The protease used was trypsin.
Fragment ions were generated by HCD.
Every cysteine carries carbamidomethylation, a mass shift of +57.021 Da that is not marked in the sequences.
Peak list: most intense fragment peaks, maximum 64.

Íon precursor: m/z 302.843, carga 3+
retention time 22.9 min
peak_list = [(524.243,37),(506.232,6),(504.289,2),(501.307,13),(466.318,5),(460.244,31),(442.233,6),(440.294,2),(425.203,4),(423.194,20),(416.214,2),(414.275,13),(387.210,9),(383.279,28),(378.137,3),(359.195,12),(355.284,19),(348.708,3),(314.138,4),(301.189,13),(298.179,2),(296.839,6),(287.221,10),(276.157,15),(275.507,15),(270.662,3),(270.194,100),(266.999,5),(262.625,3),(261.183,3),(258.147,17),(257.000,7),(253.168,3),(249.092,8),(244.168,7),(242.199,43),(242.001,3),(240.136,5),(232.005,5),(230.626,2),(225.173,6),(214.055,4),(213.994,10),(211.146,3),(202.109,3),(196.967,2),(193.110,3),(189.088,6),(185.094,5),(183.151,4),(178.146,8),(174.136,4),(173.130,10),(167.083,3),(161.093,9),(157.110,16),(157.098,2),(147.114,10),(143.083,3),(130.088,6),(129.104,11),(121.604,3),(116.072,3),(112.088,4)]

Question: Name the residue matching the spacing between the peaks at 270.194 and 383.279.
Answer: The match is leucine or isoleucine (L/I): gap 113.085, residue mass 113.084.

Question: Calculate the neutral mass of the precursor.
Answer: The calculation (m/z − 1.00728) × 3 returns 905.507 Da.

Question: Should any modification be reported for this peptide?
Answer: Reportable modification: yes; oxidation on M5.

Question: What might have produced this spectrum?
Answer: RLITM[Oxidation]EK
Probability correct: 99%

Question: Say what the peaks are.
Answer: R-NH3 immonium at 112.088 | y(1)-H2O at 129.104 | y(1)-NH3 at 130.088 | y(1) at 147.114 | y(4)-CH4SO^2 at 230.626 | a(2) at 242.199 | internal-TM[Oxidation] at 249.092 | b(2)-NH3 at 253.168 | y(2)-H2O at 258.147 | y(4)^2 at 262.625 | b(2) at 270.194 | y(2) at 276.157 | precursor-H2O^3 at 296.839 | a(3) at 355.284 | y(3)-CH4SO at 359.195 | internal-TM[Oxidation]E at 378.137 | b(3) at 383.279 | y(3) at 423.194 | y(4)-CH4SO at 460.244 | b(4)-H2O at 466.318 | y(4)-H2O at 506.232 | y(4) at 524.243

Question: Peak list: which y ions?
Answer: y1, y2, y3 and y4.

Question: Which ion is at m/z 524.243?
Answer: mz=524.243; ion=y(4); description=the last 4 residues (TMEK), charge 1+

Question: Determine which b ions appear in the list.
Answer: b2 and b3.

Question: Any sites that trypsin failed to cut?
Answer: The sequence shows 1: after R1.